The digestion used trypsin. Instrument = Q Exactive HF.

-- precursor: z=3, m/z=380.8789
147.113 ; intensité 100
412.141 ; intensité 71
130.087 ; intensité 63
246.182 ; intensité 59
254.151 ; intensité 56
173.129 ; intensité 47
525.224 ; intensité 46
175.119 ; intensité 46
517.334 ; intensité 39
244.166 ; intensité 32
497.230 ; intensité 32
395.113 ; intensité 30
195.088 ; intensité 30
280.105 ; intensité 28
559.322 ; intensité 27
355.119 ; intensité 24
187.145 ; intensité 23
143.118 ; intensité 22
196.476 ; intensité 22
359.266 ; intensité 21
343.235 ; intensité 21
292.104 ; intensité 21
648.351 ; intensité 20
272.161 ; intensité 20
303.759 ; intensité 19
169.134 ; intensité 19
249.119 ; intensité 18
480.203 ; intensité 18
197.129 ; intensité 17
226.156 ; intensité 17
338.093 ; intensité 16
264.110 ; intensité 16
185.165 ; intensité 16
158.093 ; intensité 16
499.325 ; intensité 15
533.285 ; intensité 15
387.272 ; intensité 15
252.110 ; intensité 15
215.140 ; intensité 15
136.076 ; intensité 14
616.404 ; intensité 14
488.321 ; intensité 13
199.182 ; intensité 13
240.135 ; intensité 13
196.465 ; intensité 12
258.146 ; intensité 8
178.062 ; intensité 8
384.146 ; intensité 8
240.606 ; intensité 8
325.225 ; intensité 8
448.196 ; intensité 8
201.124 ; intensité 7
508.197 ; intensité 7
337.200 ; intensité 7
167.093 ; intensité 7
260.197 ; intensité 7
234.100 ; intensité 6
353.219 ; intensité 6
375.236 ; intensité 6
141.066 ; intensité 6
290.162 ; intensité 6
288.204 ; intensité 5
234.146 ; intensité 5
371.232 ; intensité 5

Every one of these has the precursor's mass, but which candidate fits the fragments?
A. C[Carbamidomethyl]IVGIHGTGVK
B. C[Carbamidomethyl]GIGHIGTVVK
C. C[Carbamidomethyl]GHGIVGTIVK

Choose C, C[Carbamidomethyl]GHGIVGTIVK. b and y ions with a match: 2 for A, 5 for B and 9 for C.

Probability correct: 99%
Explained peaks:
ion	m/z
y1-NH3	130.087
y1	147.113
b3++	178.062
VGT-H2O internal	240.135
y2	246.182
GHG internal	252.110
GTI-H2O internal	254.151
VGT internal	258.146
GTI internal	272.161
b3	355.119
y3	359.266
IVGT internal	371.232
a4	384.146
b4	412.141
a5	497.230
y5-H2O	499.325
y5	517.334
b5	525.224
y6	616.404